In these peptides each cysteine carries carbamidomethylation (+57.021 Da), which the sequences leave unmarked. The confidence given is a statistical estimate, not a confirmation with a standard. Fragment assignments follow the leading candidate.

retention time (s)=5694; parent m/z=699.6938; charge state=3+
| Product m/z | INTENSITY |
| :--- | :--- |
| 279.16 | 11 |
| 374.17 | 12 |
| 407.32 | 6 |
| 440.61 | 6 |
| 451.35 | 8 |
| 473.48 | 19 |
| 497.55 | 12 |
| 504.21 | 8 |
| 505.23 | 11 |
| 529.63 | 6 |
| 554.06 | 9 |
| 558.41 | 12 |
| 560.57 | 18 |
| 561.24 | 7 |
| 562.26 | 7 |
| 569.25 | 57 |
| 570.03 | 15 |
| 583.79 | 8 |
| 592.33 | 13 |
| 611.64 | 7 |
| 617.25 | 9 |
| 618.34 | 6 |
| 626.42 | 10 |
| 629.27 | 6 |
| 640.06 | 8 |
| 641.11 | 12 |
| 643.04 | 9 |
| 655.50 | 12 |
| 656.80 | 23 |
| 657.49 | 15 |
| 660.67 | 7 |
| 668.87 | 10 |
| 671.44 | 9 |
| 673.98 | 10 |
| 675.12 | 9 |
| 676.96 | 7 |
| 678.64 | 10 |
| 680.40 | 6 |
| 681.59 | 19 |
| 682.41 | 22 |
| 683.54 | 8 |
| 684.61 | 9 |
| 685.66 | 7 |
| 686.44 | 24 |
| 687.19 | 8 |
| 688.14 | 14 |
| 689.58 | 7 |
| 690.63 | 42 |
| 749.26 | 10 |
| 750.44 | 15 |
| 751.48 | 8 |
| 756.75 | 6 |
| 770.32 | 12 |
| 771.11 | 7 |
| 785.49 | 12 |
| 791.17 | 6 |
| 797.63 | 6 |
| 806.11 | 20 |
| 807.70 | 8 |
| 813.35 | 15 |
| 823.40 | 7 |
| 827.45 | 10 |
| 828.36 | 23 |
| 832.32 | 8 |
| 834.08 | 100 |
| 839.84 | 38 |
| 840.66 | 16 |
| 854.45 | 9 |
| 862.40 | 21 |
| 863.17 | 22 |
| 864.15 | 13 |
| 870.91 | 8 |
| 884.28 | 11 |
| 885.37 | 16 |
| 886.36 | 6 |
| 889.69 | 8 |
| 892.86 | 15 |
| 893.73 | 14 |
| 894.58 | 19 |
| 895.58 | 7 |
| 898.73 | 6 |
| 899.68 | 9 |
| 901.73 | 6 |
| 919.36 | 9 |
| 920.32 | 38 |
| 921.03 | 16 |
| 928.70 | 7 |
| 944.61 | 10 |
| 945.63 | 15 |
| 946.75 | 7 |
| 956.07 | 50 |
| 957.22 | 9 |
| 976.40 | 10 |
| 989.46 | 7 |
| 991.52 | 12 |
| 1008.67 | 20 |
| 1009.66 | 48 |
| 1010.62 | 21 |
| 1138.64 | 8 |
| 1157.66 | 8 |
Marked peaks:
374.17 → y3
558.41 → y5
592.33 → b10 2+
656.80 → b11 2+
686.44 → y6
687.19 → y12 2+
770.32 → b13 2+
785.49 → y7
806.11 → b14 2+
854.45 → b7
862.40 → b15 2+
919.36 → b16 2+
Rank 1: SCLNHIESLEEVQALNLK - 0.90
Mods: only the fixed ones; Formula: C89H149N25O31S; Cleavages seen: 9 of 17; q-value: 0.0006

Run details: Organism: Staphylococcus aureus subsp. aureus str. Newman. Digestion enzyme: trypsin. Peptide fragmentation: CID. Fragments were measured at unit resolution, so match them within 0.5 m/z.